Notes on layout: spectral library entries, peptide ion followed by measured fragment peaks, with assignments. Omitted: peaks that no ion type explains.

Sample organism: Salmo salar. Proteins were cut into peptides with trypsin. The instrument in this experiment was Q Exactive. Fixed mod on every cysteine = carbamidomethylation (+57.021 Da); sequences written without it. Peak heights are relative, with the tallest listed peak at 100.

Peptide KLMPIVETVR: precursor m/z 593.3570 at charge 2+
* 175.119 : 20 <y1>
* 373.226 : 9 <b3>
* 407.246 : 8 <y7^2>
* 472.768 : 2 <y8^2>
* 504.275 : 3 <y4>
* 603.346 : 11 <y5>
* 716.430 : 3 <y6>
* 813.482 : 100 <y7>
* 944.520 : 41 <y8>
* 1057.609 : 19 <y9>
Chance of being right: 99%